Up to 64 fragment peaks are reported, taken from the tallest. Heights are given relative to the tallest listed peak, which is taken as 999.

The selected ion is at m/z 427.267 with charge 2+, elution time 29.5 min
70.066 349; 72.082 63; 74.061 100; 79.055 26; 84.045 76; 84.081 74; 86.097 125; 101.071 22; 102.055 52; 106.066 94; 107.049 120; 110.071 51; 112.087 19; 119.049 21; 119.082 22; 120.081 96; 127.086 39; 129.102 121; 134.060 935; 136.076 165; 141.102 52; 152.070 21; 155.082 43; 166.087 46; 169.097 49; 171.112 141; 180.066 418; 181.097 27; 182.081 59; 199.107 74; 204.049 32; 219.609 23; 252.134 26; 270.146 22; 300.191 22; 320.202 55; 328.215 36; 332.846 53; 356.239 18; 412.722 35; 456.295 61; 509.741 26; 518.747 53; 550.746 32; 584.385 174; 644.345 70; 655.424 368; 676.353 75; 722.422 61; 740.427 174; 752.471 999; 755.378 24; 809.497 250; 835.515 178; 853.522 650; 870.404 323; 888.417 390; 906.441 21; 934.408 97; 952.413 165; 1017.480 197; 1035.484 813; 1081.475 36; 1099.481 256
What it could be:
#1 TPAKRPAL, 75%
#2 TPAKPRLA, 20%
#3 TPAKRPLA, 5%
More than one peptide fits the precursor and some of the fragments.
Labelled peaks, assuming the first:
m/z 752.471: y7
m/z 853.522: precursor
m/z 655.424: y6
m/z 70.066: imm. P
m/z 584.385: y5
m/z 171.112: a2
m/z 86.097: imm. L/I
m/z 74.061: a1
m/z 199.107: b2
m/z 84.081: imm. K-NH3
m/z 456.295: y4
m/z 722.422: b7
m/z 328.215: y6^2
m/z 181.097: b2-H2O
m/z 252.134: b3-H2O
m/z 270.146: b3
m/z 300.191: y3
m/z 112.087: imm. R-NH3
m/z 356.239: internal AKR

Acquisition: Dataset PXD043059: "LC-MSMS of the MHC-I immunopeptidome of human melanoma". Taxonomy: Homo sapiens. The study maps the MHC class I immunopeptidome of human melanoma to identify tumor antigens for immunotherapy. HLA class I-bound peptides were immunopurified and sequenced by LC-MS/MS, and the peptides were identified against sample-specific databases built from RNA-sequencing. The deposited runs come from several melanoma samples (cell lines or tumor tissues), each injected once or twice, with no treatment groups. Recorded for this sample: extract: MHC class I immunoprecipitated peptides. These are peptides measured without any protease digest. Source instrument: orbitrap.